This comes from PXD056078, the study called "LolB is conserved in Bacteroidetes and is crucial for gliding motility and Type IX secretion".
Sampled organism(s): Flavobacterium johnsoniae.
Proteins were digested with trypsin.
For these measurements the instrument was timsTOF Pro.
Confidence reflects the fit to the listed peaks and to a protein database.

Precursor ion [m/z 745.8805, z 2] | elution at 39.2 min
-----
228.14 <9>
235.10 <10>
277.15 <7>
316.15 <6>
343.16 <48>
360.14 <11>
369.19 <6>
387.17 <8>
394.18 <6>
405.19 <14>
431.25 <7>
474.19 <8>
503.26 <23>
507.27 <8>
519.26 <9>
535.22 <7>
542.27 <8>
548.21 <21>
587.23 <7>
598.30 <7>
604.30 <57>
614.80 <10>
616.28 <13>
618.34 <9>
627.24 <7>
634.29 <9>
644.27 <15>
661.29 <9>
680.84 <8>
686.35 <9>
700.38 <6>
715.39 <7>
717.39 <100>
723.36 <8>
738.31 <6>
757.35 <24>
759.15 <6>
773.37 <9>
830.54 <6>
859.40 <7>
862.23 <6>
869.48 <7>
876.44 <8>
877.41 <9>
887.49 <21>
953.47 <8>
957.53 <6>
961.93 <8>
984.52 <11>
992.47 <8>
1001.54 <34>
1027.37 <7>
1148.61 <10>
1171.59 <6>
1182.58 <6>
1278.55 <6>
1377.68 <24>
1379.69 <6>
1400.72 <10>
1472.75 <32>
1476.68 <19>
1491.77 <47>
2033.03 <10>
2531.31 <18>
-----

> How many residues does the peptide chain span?
It contains 13 residues.

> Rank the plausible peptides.
INDFNGILTVNDR
Probability correct: 99%

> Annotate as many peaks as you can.
717.39 (y(6)+), 604.30 (y(5)+), 343.16 (b(3)+), 1001.54 (y(9)+), 757.35 (b(7)-NH3+), 1377.68 (y(12)+), 503.26 (y(4)+), 887.49 (y(8)+), 644.27 (b(6)-NH3+), 984.52 (y(9)-NH3+), 1148.61 (y(10)+), 228.14 (b(2)+), 661.29 (b(6)+), 869.48 (y(8)-H2O+), 700.38 (y(6)-NH3+)

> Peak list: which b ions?
b2, b3 and b6.